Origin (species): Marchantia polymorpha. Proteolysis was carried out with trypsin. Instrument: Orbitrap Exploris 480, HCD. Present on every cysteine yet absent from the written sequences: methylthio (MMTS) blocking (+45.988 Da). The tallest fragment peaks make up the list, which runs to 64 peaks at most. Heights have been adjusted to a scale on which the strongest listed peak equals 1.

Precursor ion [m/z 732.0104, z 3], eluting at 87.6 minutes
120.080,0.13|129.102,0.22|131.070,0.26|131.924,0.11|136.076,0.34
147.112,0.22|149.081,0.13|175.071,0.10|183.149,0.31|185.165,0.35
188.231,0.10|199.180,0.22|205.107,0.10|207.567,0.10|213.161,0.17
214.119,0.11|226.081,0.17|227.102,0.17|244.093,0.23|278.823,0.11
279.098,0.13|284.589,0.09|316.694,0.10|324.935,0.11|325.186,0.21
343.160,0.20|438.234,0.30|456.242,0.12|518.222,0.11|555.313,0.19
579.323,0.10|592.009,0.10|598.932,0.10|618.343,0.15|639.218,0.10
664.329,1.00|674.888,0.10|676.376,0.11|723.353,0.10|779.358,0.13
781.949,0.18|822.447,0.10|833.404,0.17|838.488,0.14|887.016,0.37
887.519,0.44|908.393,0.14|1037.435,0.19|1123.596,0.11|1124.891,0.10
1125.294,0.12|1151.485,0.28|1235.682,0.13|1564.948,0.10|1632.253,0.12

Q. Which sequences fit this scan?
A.
1. LVENVYDPLNEEDPEYQK - confident

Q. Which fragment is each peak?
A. {"147.112": "y1", "438.234": "y3", "664.329": "y5", "779.358": "y6", "908.393": "y7", "1037.435": "y8", "1151.485": "y9", "213.161": "b2", "456.242": "b4", "555.313": "b5", "833.404": "b7", "129.102": "y1-H2O", "185.165": "a2", "325.186": "PLN internal", "343.160": "VEN internal", "518.222": "PEYQ internal", "136.076": "Imm-Y"}